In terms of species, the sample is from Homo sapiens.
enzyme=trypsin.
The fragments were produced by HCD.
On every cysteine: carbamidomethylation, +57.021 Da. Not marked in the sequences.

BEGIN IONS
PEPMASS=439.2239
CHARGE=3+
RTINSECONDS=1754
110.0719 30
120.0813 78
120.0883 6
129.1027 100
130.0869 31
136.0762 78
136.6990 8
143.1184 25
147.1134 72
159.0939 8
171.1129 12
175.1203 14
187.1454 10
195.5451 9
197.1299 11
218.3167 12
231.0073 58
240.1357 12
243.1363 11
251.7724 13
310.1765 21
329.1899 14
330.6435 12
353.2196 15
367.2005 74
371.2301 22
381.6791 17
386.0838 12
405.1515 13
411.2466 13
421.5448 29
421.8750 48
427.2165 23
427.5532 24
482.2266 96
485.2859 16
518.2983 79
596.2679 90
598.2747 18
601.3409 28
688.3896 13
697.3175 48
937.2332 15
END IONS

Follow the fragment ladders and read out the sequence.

Neutral precursor mass: 1314.650 Da, from m/z 439.2239 at charge 3+.

Starting from water plus a proton (19.018), the y series reads from the C-terminus:
y1 147.1134: +128.0956 = K
y2 310.1765: +163.0631 = Y
y3 367.2005: +57.0240 = G
y4 482.2266: +115.0261 = a gap consistent with D
y5 596.2679: +114.0413 = N
y6 697.3175: +101.0496 = T
Gap from the last y ion to MH+: 618.34 = a gap that this step does not resolve

b series, read from the N-terminus, beginning at a proton (1.007):
b ion 371.2301: +370.2228 = a gap that this step does not resolve
b ion 518.2983: +147.0682 = F

b 518.2983 plus y 697.3175 differs from the neutral mass plus two protons by 101.05 = T

Reading, N- to C-terminus: (370.2228 Da)FTTN(115.0261 Da)GYK (unresolved stretches are given as masses).

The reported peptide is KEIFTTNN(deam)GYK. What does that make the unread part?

370.2228: KEI, 370.222 by calculation
115.0261: N(deam), 115.027 by calculation
Its calculated mass is 1314.646 Da, and the precursor gives 1314.650.

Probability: 0.99
Marked peaks:
ion	m/z
Imm-F	120.0813
y1-H2O	129.1027
y1-NH3	130.0869
Imm-Y	136.0762
y1	147.1134
b2-H2O	240.1357
EI internal	243.1363
y2	310.1765
b3-H2O	353.2196
y3	367.2005
b3	371.2301
y4	482.2266
b4	518.2983
y5	596.2679
b5-H2O	601.3409
y6	697.3175